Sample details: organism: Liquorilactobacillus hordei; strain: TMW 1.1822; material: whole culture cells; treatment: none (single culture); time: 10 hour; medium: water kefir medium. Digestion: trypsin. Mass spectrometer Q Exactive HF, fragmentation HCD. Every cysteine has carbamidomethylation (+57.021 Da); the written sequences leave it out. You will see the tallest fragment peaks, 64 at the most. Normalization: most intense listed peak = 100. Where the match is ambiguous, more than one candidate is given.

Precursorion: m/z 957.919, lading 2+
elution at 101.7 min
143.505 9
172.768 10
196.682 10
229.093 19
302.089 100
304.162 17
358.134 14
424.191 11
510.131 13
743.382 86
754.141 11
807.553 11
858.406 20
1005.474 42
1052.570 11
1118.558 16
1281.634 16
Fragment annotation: y2 +ER = 304.162; y6 = 743.382; y7 +D = 858.406; y8 +F = 1005.474; y9 +L = 1118.558; y10 +Y = 1281.634; b2 +NN = 229.093; b3 +E = 358.134; M[Oxidation]YL internal = 424.191
Putative peptide: NNEEM[Oxidation]YLFDPWGVER
Conf.: high, 99%
Mods: oxidation on M5; Formula: C85H119N21O28S; Calculated monoisotopic mass: 1913.8254 Da; Share of listed intensity explained: 58%; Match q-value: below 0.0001; Species: Liquorilactobacillus hordei; Measured neutral mass: 1913.823 Da; Residues whose order the peaks leave open: E4-M5, P10-V13, E14-R15